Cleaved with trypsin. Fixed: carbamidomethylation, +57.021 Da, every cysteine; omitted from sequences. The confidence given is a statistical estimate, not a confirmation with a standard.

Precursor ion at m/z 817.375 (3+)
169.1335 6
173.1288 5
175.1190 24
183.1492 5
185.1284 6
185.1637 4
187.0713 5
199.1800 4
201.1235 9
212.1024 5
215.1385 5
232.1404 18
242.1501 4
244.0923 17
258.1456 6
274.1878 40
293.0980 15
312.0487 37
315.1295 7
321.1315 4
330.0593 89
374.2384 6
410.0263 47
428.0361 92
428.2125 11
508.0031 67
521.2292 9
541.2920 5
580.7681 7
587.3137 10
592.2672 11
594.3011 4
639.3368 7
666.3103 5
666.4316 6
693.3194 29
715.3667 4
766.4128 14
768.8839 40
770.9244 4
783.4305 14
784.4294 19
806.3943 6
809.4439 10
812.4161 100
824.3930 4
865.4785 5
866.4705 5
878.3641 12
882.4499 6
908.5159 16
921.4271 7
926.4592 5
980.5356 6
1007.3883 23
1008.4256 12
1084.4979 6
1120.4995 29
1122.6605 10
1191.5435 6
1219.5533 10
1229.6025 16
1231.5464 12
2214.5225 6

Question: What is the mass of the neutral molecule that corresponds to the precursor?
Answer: The expression (m/z − 1.00728) × 3 evaluates to 2449.103 Da.

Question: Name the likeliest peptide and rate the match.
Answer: RYADEGADELVFYDITASSDGR
Probability correct: 0.99

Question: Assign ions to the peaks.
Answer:
175.1190  y1
232.1404  y2
521.2292  y5
592.2672  y6
693.3194  y7
806.3943  y8
878.3641  b8
921.4271  y9
1007.3883  b9
1084.4979  y10
1120.4995  b10
1219.5533  b11
1231.5464  y11

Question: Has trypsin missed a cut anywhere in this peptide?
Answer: 1 in total, after R1.